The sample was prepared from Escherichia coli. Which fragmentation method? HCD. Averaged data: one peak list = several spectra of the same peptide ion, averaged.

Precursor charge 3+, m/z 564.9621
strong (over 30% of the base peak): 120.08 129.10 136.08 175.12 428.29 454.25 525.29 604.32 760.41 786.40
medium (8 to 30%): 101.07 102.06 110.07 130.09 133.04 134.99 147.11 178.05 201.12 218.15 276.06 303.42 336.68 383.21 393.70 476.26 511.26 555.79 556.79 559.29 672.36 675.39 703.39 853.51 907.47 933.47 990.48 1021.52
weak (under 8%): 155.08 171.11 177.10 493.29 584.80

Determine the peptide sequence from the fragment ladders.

A neutral mass of 1691.864 Da follows from the precursor at m/z 564.9621 with charge 3+.

Take water plus a proton (19.018) as the start and read the y series from the C-terminus:
y1 175.12: +156.10 = R
y3 383.21: +208.09 = a gap (could be A + H, in either order)
y4 454.25: +71.04 = A
y5 525.29: +71.04 = A
y6 672.36: +147.07 = F
y7 786.40: +114.04 = N
y8 933.47: +147.07 = F
y9 990.48: +57.01 = G
Beyond the last y ion, up to the whole peptide (MH+): 702.39 = a stretch that the mass alone does not identify

b series read N-terminus first; origin at a proton (1.007):
b(n) 476.26: +475.25 = a stretch that the mass alone does not identify
b(n) 604.32: +128.06 = Q
b(n) 703.39: +99.07 = V
b(n) 760.41: +57.02 = G
b(n) 907.47: +147.06 = F
b(n) 1021.52: +114.05 = N

The steps fix <475.25>QVGFNFAA<208.09>R, where a mass stands for residues that they leave open.

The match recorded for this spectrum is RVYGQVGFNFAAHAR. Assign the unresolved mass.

475.25 Da is RVYG, whose residues add up to 475.254.
208.09 Da is HA, whose residues add up to 208.096.
The peptide's calculated mass is 1691.864 Da.

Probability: 0.99
Fragment ions: imm Q = 101.07 | imm H = 110.07 | b2-NH3++ = 120.08 | imm Y = 136.08 | y1 = 175.12 | y6++ = 336.68 | y3 = 383.21 | y7++ = 393.70 | y4 = 454.25 | b4 = 476.26 | b9++ = 511.26 | y5 = 525.29 | p-NH3+++ = 559.29 | b10++ = 584.80 | b5 = 604.32 | y6 = 672.36 | a6 = 675.39 | b6 = 703.39 | b7 = 760.41 | y7 = 786.40 | b8 = 907.47 | y8 = 933.47 | y9 = 990.48 | b9 = 1021.52